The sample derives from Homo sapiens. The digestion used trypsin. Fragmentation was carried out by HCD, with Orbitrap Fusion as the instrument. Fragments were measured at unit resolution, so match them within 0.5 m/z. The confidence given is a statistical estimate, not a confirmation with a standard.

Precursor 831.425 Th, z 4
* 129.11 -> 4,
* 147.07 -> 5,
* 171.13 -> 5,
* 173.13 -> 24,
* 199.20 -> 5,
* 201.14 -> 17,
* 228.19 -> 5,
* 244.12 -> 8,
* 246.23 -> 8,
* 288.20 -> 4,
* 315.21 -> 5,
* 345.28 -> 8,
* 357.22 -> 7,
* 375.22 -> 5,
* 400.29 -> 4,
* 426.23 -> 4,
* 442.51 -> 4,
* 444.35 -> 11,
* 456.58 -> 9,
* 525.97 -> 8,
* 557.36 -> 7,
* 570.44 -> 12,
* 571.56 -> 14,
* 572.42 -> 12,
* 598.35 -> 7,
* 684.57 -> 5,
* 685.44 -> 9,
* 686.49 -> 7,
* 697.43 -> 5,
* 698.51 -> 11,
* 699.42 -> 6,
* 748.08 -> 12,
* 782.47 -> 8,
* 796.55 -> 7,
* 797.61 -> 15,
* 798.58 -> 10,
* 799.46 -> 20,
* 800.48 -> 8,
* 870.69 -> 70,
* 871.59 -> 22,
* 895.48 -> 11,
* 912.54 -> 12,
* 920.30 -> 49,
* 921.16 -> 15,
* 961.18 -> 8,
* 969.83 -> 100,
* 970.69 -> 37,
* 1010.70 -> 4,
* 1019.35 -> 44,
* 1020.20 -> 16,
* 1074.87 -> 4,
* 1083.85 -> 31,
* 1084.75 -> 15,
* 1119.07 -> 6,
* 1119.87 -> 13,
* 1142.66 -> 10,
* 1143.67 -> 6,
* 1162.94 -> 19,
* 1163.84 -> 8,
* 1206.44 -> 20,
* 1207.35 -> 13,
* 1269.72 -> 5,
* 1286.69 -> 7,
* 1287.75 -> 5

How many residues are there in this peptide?
Residue count: 30.

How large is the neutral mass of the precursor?
3321.671 Da; that is (m/z − 1.00728) times 4.

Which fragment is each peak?
| m/z | ion |
|---|---|
| 129.11 | y1-H2O |
| 147.07 | y1 |
| 173.13 | a2 or y3^2 |
| 201.14 | b2 |
| 228.19 | y2-H2O |
| 246.23 | y2 |
| 315.21 | b3 |
| 345.28 | y3 |
| 426.23 | b4-H2O |
| 444.35 | y4 |
| 557.36 | b5 |
| 572.42 | y5 |
| 685.44 | b6 |
| 782.47 | b7-NH3 |
| 799.46 | b7 |
| 800.48 | b7 M+1 |
| 870.69 | y15^2 |
| 895.48 | b8-NH3 |
| 912.54 | b8 |
| 920.30 | y16^2 |
| 969.83 | y17^2 |
| 1019.35 | y18^2 |
| 1083.85 | y19^2 |
| 1119.07 | y20^2 |
| 1142.66 | y10 |
| 1143.67 | y10 M+1 |
| 1162.94 | y21^2 |
| 1206.44 | y22^2 |
| 1269.72 | b12-NH3 |
| 1286.69 | b12 |
| 1287.75 | b12 M+1 |

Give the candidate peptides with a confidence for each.
TVNELQNLSSAEVVVPRDQTPDENDQVVVK
Est. probability: 99%

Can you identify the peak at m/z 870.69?
The annotation at m/z 870.69 is y15^2, which stands for the last 15 residues (PRDQTPDENDQVVVK), charge 2+.

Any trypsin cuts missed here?
The enzyme failed to cut after R17, giving a count of 1.

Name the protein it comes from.
Insulin-like growth factor 2 mRNA-binding protein 3 (IGF2BP3, O00425), residues 509 to 538.